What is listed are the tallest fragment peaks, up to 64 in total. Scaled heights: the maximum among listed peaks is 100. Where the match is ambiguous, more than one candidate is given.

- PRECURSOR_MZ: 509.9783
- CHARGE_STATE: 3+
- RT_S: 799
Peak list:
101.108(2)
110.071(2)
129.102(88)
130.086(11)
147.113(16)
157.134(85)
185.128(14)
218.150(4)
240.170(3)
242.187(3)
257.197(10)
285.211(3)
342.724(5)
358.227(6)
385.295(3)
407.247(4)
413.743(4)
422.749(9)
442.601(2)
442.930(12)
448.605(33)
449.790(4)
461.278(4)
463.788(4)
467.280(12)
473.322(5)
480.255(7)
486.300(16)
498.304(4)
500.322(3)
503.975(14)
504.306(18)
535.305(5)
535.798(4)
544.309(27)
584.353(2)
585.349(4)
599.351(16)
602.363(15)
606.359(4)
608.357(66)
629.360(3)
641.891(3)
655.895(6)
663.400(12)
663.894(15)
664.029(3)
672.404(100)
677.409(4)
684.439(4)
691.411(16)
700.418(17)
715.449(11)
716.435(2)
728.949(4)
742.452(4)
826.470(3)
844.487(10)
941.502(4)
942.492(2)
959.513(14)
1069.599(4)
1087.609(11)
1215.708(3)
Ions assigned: 101.108 imm. K, 129.102 y1-18, 130.086 y1-17, 147.113 y1, 157.134 a2, 185.128 b2, 218.150 y2, 242.187 internal IK, 257.197 internal KK, 285.211 b5(2+), 342.724 b6(2+), 358.227 y6(2+), 385.295 internal KKK, 407.247 b7(2+), 413.743 y7-18(2+), 422.749 y7(2+), 448.605 y11(3+), 463.788 b8(2+), 473.322 y4, 486.300 y12(3+), 498.304 internal LERV, 500.322 internal KKKD, 503.975 parent-18(3+), 504.306 parent-17(3+), 535.305 y9-18(2+), 535.798 y9-17(2+), 544.309 y9(2+), 584.353 y5-18, 599.351 y10-18(2+), 602.363 y5, 606.359 b10(2+), 608.357 y10(2+), 655.895 b11(2+), 663.400 y11-18(2+), 663.894 y11-17(2+), 672.404 y11(2+), 684.439 b6, 691.411 b12(2+), 715.449 y6, 728.949 y12(2+), 826.470 y7-18, 844.487 y7, 941.502 y8-18, 942.492 y8-17, 959.513 y8, 1069.599 y9-18, 1087.609 y9, 1215.708 y10
Peptide call: AIKKKDELERVAK [confident]
Modifications: none; Calculated monoisotopic mass: 1526.9144 Da; Precursor mass error: -0.9 ppm; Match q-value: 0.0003; Protein's organism: Homo sapiens; Measured neutral mass: 1526.913 Da; Residues whose order the peaks leave open: none

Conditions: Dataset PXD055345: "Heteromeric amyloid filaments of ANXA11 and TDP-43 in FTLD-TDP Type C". Organism(s): Homo sapiens. Recorded for this sample: material: prefrontal cortex, sarkosyl-insoluble filament extract; clinical group: FTLD-TDP type C; extract: sarkosyl-insoluble, chymotrypsin digest; fraction: 2. Digest: chymotrypsin. Peptides were fragmented with HCD and the spectra were recorded on Q Exactive Plus.